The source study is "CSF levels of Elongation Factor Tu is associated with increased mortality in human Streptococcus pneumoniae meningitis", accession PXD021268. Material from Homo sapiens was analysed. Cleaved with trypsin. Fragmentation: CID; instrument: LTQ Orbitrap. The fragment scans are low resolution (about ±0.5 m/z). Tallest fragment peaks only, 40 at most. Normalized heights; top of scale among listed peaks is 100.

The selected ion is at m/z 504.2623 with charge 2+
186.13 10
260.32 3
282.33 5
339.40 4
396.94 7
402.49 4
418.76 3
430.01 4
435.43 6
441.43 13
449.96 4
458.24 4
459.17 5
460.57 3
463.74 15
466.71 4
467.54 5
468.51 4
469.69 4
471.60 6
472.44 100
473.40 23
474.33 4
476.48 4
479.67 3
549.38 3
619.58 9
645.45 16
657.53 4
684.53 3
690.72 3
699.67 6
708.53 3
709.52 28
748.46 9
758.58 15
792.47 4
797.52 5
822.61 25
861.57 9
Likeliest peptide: [+57.0215]-KLC[+57.0215]M[+15.9949]AALK
Confidence: 0.80
Alternative assignments: K[+57.0215]LC[+57.0215]M[+15.9949]AALK (0.10)
Too few site-determining ions to place the modification firmly.
Neutral mass: 1006.510 Da
Peak annotations under the best match: 186.13 -> b1, 260.32 -> y2, 282.33 -> b2-NH3, 402.49 -> y4, 441.43 -> b3-H2O, 459.17 -> b3, 549.38 -> y5, 709.52 -> y6, 748.46 -> b6, 822.61 -> y7, 861.57 -> b7